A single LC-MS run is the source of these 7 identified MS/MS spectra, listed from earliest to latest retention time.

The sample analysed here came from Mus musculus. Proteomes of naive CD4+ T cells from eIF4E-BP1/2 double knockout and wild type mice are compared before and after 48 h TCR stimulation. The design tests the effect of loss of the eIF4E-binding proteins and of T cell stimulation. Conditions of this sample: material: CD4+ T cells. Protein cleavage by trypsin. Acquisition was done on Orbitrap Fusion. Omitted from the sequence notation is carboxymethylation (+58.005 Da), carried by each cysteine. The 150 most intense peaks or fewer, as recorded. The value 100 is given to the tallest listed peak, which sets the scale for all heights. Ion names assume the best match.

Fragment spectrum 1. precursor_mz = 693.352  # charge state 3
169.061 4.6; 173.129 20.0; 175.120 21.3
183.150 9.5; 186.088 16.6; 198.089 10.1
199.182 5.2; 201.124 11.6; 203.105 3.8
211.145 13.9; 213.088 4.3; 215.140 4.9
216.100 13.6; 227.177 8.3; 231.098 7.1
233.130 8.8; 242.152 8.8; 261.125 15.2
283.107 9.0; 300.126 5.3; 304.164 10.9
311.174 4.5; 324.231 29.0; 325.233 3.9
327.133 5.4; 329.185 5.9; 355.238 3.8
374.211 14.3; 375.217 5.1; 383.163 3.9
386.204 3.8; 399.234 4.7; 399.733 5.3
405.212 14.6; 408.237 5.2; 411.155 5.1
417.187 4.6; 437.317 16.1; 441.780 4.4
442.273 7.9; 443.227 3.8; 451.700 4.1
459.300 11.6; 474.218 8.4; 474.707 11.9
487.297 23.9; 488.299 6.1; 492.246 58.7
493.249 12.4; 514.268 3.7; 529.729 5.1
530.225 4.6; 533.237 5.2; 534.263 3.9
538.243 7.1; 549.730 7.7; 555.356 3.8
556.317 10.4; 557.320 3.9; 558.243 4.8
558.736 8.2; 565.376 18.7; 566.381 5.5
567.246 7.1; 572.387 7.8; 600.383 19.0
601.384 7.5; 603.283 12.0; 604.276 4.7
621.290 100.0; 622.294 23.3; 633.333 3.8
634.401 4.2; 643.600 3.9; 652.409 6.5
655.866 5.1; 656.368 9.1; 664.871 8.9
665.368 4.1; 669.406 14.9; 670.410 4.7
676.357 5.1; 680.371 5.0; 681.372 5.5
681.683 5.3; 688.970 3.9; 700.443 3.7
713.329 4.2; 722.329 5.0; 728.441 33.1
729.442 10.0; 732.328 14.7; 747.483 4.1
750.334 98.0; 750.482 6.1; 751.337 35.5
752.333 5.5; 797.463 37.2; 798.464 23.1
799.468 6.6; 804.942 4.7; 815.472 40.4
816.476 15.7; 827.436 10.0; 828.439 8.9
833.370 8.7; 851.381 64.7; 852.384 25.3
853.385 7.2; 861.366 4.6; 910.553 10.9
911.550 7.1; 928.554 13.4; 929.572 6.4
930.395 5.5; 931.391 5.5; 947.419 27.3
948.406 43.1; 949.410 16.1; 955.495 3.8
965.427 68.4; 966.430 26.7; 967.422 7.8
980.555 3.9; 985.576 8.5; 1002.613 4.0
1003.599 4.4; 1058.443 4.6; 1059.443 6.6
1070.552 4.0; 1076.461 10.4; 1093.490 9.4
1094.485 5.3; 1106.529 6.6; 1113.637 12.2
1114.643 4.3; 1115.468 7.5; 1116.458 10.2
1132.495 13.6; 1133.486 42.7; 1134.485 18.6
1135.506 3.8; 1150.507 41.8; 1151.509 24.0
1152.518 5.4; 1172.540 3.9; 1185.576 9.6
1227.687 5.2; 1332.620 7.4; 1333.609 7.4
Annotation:
m/z 173.129: int SI-CO
m/z 175.120: y1
m/z 183.150: int PL-CO
m/z 186.088: int GQ
m/z 198.089: int QS-H2O
m/z 199.182: int LL-CO
m/z 201.124: int SI
m/z 203.105: int TE-CO
m/z 211.145: int PL
m/z 213.088: int TE-H2O
m/z 216.100: int QS
m/z 227.177: int LL
m/z 231.098: int TE
m/z 233.130: a2
m/z 242.152: int LQ
m/z 261.125: b2
m/z 304.164: y2
m/z 311.174: int LQS-H2O
m/z 324.231: int PLL
m/z 325.233: int PLL 13C
m/z 329.185: int LQS
m/z 355.238: int LLQ
m/z 374.211: b3
m/z 375.217: b3 13C
m/z 386.204: int QSIG
m/z 405.212: y3
m/z 417.187: y7-H2O++
m/z 437.317: int PLLL
m/z 442.273: int LLQS
m/z 459.300: a4
m/z 474.707: y8-NH3++
m/z 487.297: b4
m/z 488.299: b4 13C
m/z 492.246: y4
m/z 493.249: y4 13C
m/z 538.243: y9-H2O++
m/z 565.376: int PLLLQ
m/z 566.381: int PLLLQ 13C
m/z 567.246: y10-NH3++
m/z 572.387: a5
m/z 600.383: b5
m/z 601.384: b5 13C
m/z 603.283: y5-H2O
m/z 621.290: y5
m/z 622.294: y5 13C
m/z 652.409: int PLLLQS
m/z 700.443: a6
m/z 728.441: b6
m/z 729.442: b6 13C
m/z 732.328: y6-H2O
m/z 750.334: y6
m/z 751.337: y6 13C
m/z 797.463: b7-H2O
m/z 798.464: b7-H2O 13C
m/z 799.468: b7-H2O 13C2
m/z 815.472: b7
m/z 816.476: b7 13C
m/z 833.370: y7-H2O
m/z 851.381: y7
m/z 852.384: y7 13C
m/z 853.385: y7 13C2
m/z 910.553: b8-H2O
m/z 911.550: b8-H2O 13C
m/z 928.554: b8
m/z 947.419: y8-H2O
m/z 948.406: y8-NH3
m/z 949.410: y8-NH3 13C
m/z 965.427: y8
m/z 966.430: y8 13C
m/z 985.576: b9
m/z 1076.461: y9-NH3
m/z 1093.490: y9
m/z 1094.485: y9 13C
m/z 1113.637: b10
m/z 1114.643: b10 13C
m/z 1132.495: y10-H2O
m/z 1133.486: y10-NH3
m/z 1134.485: y10-NH3 13C
m/z 1150.507: y10
m/z 1151.509: y10 13C
m/z 1152.518: y10 13C2
m/z 1227.687: b11
m/z 1332.620: y12-H2O
Interpretation: YPLLLQSIGQNTEESTER
Match confidence: 95%
Competing matches: none

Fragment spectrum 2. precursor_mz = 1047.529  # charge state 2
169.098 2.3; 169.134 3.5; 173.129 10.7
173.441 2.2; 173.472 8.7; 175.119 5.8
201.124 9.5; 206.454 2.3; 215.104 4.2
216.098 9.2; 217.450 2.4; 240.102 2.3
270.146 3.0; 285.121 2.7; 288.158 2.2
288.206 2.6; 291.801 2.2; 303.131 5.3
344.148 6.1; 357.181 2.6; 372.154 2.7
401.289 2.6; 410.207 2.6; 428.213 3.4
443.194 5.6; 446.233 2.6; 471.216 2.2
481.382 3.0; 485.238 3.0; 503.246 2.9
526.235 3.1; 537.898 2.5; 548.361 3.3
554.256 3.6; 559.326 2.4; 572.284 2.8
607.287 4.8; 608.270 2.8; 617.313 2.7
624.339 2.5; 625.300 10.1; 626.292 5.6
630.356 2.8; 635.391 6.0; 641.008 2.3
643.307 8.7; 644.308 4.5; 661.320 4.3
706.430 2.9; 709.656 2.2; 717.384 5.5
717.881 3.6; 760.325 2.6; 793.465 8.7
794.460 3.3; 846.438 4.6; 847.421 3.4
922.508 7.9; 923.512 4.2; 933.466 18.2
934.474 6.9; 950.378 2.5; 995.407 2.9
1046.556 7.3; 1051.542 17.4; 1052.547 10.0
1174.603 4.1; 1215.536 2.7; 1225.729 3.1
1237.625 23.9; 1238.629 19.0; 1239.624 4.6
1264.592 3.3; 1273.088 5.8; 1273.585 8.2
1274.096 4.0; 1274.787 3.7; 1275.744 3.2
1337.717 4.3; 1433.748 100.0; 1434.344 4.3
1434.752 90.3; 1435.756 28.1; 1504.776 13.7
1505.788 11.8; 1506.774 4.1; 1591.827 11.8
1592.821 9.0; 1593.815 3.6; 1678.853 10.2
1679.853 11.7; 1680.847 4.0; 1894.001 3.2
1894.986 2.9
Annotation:
m/z 169.098: int AP
m/z 173.129: a2
m/z 175.119: y1
m/z 201.124: b2
m/z 216.098: int SQ
m/z 270.146: b3-H2O
m/z 285.121: int SQS-H2O
m/z 288.158: b3
m/z 288.206: y2
m/z 303.131: int SQS
m/z 401.289: y3
m/z 485.238: b5-H2O
m/z 503.246: b5
m/z 548.361: y4
m/z 635.391: y5
m/z 643.307: b7-H2O
m/z 644.308: b7-H2O 13C
m/z 661.320: b7
m/z 706.430: y6
m/z 717.384: y12++
m/z 717.881: y12++ 13C
m/z 793.465: y7
m/z 922.508: y8
m/z 923.512: y8 13C
m/z 1051.542: y9
m/z 1052.547: y9 13C
m/z 1237.625: y10
m/z 1238.629: y10 13C
m/z 1239.624: y10 13C2
m/z 1433.748: y12
m/z 1434.752: y12 13C
m/z 1435.756: y12 13C2
m/z 1504.776: y13
m/z 1505.788: y13 13C
m/z 1591.827: y14
m/z 1592.821: y14 13C
m/z 1593.815: y14 13C2
m/z 1678.853: y15
m/z 1679.853: y15 13C
m/z 1680.847: y15 13C2
Interpretation: TVSQSSAPVWEESASFLIR
Match confidence: 99%
Competing matches: none

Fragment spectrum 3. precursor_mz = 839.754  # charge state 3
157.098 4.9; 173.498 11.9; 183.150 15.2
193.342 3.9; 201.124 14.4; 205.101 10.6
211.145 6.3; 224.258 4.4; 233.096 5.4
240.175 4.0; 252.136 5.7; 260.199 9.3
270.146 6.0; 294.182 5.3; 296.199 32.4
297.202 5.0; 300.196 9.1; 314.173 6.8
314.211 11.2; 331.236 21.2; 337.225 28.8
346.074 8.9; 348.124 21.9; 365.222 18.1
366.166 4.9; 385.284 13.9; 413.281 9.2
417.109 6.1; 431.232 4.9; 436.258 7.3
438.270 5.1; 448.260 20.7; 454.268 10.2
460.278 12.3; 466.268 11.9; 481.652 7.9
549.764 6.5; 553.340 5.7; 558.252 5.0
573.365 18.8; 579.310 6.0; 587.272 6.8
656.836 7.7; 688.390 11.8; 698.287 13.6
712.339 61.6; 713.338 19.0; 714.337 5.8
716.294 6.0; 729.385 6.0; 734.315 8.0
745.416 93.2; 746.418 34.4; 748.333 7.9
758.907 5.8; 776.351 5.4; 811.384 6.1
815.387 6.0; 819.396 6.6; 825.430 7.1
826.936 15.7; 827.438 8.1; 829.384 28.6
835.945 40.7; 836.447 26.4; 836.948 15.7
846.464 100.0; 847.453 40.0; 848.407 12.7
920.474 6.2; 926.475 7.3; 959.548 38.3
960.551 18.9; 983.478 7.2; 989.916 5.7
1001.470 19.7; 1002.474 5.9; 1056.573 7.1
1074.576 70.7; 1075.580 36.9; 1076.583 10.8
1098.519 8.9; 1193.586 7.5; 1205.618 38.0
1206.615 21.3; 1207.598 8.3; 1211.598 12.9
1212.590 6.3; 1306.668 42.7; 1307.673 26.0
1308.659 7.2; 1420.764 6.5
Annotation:
m/z 183.150: int PI-CO
m/z 201.124: b2
m/z 205.101: int TM-CO
m/z 211.145: int PI
m/z 233.096: int TM
m/z 252.136: int PGP
m/z 260.199: y2
m/z 296.199: b3-H2O
m/z 297.202: b3-H2O 13C
m/z 300.196: int SLV
m/z 314.173: int LEA
m/z 314.211: b3
m/z 331.236: y3
m/z 348.124: int TMD
m/z 365.222: int PGPI
m/z 385.284: a4
m/z 413.281: b4
m/z 460.278: y4
m/z 466.268: int PGPIT
m/z 573.365: y5
m/z 688.390: y6
m/z 745.416: y7
m/z 746.418: y7 13C
m/z 758.907: y14++
m/z 776.351: b7
m/z 826.936: y16-H2O++
m/z 827.438: y16-H2O++ 13C
m/z 829.384: b8-H2O
m/z 835.945: y16++
m/z 836.447: y16++ 13C
m/z 836.948: y16++ 13C2
m/z 846.464: y8
m/z 959.548: y9
m/z 960.551: y9 13C
m/z 1001.470: b10
m/z 1002.474: b10 13C
m/z 1056.573: y10-H2O
m/z 1074.576: y10
m/z 1075.580: y10 13C
m/z 1076.583: y10 13C2
m/z 1098.519: b11
m/z 1193.586: b12-H2O
m/z 1205.618: y11
m/z 1206.615: y11 13C
m/z 1211.598: b12
m/z 1306.668: y12
m/z 1307.673: y12 13C
Interpretation: LSLVCDSAPGPITMDLTGDLEALK
Match confidence: 99%
Competing matches: none

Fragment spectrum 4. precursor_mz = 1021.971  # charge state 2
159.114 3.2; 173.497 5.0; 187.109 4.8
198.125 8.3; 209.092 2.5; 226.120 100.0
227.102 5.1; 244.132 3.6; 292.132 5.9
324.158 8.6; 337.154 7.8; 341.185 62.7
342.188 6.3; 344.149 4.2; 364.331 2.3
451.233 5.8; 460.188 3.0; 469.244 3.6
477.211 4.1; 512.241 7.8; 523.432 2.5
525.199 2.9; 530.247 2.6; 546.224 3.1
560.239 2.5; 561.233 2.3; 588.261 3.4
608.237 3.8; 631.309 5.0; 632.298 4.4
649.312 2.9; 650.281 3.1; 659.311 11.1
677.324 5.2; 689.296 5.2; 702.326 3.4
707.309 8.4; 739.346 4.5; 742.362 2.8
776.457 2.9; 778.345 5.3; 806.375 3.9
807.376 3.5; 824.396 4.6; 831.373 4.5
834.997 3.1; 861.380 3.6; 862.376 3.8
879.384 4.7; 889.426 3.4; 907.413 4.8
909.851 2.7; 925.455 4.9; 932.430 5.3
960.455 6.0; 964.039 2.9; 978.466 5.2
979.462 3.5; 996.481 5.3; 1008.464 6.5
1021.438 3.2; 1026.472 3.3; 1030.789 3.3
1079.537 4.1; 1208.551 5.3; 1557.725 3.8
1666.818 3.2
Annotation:
m/z 159.114: a2
m/z 187.109: b2
m/z 226.120: y2-H2O
m/z 227.102: y2-NH3
m/z 244.132: y2
m/z 324.158: y3-NH3
m/z 341.185: y3
m/z 342.188: y3 13C
m/z 344.149: int LDD
m/z 451.233: y4-H2O
m/z 469.244: y4
m/z 477.211: int GQYQ
m/z 512.241: b5-H2O
m/z 525.199: int DDFF
m/z 530.247: b5
m/z 632.298: y5
m/z 659.311: b6-H2O
m/z 677.324: b6
m/z 806.375: b7-H2O
m/z 807.376: b7-H2O 13C
m/z 824.396: b7
m/z 907.413: b8-H2O
m/z 925.455: b8
m/z 978.466: b9-H2O
m/z 979.462: b9-H2O 13C
m/z 996.481: b9
m/z 1208.551: b11-H2O
Interpretation: SVLDDFFTATEGQYQPQP
Match confidence: 99%
Competing matches: none

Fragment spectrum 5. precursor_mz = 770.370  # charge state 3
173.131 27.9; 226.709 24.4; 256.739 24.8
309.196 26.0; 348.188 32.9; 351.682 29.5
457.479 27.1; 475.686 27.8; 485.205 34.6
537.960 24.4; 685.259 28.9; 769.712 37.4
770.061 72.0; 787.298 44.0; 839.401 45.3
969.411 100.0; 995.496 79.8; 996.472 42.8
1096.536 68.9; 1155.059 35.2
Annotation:
m/z 348.188: y3
m/z 787.298: b7
m/z 839.401: y7
m/z 969.411: b9-H2O
m/z 995.496: y9
m/z 1096.536: y10
m/z 1155.059: parent++
Interpretation: CPQGDDILSILTGVNYDVSNK
Match confidence: 90%
Competing matches: none

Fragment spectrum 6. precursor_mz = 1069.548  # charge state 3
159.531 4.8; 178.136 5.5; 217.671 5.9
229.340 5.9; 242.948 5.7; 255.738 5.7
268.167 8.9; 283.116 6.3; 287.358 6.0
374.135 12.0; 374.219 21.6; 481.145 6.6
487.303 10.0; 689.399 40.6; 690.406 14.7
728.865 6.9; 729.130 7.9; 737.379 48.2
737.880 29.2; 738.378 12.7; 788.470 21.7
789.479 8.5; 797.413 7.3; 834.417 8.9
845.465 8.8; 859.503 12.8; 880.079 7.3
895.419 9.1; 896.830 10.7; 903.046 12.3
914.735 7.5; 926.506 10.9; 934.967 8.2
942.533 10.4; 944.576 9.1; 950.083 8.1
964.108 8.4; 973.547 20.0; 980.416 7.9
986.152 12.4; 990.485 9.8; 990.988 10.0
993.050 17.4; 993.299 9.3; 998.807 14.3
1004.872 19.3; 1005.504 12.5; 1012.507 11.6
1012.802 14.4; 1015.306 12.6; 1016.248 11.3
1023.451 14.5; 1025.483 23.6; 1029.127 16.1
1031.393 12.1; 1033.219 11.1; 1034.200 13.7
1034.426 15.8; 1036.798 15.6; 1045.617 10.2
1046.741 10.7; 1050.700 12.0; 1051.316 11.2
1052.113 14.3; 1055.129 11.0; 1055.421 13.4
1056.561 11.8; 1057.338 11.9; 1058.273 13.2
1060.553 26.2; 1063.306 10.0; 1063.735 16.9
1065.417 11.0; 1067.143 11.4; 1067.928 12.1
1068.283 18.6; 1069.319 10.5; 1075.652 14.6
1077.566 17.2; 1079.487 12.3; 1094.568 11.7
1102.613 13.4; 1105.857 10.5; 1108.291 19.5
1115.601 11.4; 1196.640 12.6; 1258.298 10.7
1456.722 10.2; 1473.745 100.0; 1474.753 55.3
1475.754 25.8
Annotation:
m/z 268.167: b3-H2O
m/z 374.135: int NSGD
m/z 374.219: y3
m/z 487.303: y4
m/z 689.399: y6
m/z 690.406: y6 13C
m/z 728.865: y13-NH3++
m/z 737.379: y13++
m/z 737.880: y13++ 13C
m/z 738.378: y13++ 13C2
m/z 788.470: y7
m/z 789.479: y7 13C
m/z 859.503: y8
m/z 973.547: y9
m/z 1456.722: y13-NH3
m/z 1473.745: y13
m/z 1474.753: y13 13C
m/z 1475.754: y13 13C2
Interpretation: LATLVTTYVDAINSGDVPCLENAVTTLAQR
Match confidence: 90%
Competing matches: none

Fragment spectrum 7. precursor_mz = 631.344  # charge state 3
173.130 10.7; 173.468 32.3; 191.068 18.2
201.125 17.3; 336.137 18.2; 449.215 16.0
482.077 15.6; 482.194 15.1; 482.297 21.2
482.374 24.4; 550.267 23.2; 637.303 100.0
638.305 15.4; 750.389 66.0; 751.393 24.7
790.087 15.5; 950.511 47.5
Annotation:
m/z 173.130: a2
m/z 201.125: b2
m/z 336.137: y2
m/z 550.267: y4
m/z 637.303: y5
m/z 638.305: y5 13C
m/z 750.389: y6
m/z 751.393: y6 13C
m/z 950.511: y8
Interpretation: LSNQVSTIVSLLSTLCR
Match confidence: 90%
Competing matches: none